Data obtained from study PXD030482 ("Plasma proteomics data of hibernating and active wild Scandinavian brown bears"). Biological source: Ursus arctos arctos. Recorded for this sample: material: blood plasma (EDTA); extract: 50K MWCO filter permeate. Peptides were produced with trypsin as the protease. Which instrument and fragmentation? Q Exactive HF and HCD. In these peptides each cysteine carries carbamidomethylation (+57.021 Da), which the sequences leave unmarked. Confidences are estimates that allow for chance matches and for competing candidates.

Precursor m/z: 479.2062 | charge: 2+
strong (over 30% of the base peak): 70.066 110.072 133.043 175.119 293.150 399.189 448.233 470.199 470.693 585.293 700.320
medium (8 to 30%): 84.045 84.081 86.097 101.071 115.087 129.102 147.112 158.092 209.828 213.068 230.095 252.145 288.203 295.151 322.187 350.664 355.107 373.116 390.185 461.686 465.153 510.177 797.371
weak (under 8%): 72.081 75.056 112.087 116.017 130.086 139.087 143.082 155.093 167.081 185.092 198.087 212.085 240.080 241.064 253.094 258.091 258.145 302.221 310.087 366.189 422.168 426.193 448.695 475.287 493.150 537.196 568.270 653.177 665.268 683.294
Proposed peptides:
  CPDHCLR (0.99)
Theoretical neutral mass: 956.3957 Da | Explained intensity: 69% | Cleavages seen: 6 of 6 | Precursor neutral mass: 956.398 Da
Fragment assignments:
ion	m/z
immonium P	70.07
immonium L/I	86.10
immonium H	110.07
immonium R-NH3	112.09
a1	133.04
y1-NH3	158.09
y1	175.12
a2	230.10
b2-H2O	240.08
internal-DH	253.09
b2	258.09
y2	288.20
y4 2+	293.15
y5 2+	350.66
b3-H2O	355.11
b3	373.12
y6-H2O 2+	390.19
y6 2+	399.19
y3	448.23
parent-H2O 2+	470.20
parent-NH3 2+	470.69
b4	510.18
y4-NH3	568.27
y4	585.29
y5-NH3	683.29
y5	700.32
y6	797.37